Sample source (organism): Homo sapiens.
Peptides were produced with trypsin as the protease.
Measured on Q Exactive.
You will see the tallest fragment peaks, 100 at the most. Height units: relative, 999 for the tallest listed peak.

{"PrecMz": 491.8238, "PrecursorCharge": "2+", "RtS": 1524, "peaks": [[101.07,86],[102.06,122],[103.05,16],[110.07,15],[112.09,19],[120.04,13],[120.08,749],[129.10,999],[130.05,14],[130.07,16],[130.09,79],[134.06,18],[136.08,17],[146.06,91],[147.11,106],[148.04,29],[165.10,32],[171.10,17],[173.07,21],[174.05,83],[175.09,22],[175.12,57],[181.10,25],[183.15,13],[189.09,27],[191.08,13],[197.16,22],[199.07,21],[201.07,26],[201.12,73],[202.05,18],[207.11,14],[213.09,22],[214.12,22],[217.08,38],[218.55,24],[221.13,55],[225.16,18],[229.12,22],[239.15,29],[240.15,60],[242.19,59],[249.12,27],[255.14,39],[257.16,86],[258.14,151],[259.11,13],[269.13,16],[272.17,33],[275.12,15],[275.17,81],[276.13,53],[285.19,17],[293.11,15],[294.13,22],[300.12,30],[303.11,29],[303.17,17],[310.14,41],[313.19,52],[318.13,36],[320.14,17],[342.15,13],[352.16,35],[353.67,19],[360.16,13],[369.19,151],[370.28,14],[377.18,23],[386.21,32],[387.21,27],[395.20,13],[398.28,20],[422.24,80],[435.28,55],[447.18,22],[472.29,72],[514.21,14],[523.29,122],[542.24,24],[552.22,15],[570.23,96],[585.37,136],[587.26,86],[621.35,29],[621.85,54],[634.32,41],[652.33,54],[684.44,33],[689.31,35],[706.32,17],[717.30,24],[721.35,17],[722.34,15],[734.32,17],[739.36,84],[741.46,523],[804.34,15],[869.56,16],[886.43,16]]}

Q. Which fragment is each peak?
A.
y(1) +R	175.12
y(2) +P	272.17
y(4) +SI	472.29
y(5) +I	585.37
y(6) +V	684.44
y(7) +G	741.46
y(8) +K	869.56
y(8)++	435.28
b(2) +IK	242.19
b(4) +GV	398.28
y(2)-NH3	255.14
b(2)-NH3	225.16
a(4)	370.28
immonium R-NH3	112.09

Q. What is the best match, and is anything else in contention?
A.
1. IKGVISIPR (0.99)

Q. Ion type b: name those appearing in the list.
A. b2 and b4.